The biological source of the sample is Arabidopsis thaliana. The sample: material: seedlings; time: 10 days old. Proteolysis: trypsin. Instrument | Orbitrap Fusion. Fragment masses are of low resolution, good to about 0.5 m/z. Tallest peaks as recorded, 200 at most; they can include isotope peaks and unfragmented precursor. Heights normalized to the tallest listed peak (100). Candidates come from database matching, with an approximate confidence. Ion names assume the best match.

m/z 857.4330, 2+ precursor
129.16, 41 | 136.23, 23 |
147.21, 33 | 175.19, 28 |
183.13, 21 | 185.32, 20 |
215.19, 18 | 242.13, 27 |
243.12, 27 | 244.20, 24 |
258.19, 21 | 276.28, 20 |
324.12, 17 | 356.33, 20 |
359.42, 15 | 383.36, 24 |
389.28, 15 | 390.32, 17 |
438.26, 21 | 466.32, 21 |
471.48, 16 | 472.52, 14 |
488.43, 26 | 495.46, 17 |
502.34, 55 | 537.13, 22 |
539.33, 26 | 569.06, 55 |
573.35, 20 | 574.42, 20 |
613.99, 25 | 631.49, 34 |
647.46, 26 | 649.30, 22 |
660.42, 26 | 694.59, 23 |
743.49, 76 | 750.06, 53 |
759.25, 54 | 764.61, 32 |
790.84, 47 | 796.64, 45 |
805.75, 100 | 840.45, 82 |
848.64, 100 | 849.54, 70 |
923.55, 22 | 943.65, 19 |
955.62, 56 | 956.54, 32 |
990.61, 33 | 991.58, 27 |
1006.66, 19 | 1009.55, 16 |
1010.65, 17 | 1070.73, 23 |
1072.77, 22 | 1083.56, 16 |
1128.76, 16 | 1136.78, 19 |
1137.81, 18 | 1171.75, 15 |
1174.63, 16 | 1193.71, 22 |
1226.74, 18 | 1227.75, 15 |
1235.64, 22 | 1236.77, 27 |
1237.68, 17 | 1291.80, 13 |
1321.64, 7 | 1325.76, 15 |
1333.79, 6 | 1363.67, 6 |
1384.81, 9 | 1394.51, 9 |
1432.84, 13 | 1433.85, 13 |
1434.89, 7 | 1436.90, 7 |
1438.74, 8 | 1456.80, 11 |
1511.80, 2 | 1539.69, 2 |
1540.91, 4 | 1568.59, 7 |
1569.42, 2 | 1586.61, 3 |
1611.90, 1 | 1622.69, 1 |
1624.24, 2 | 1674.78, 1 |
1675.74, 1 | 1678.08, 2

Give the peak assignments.
848.64 [prec-H2O++], 955.62 [y9], 759.25 [b7], 129.16 [y1-H2O], 147.21 [y1], 956.54 [y9 iso1], 488.43 [y4], 660.42 [b6], 613.99 [y12++ or b12++], 258.19 [b2], 276.28 [y2], 943.65 [b9], 1226.74 [y12], 1227.75 [y12 iso1], 389.28 [y3], 359.42 [b3], 1325.76 [b13], 1456.80 [y14], 1438.74 [b14]

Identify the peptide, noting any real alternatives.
{"KETEGDVPSPADVIEK": "near certain"}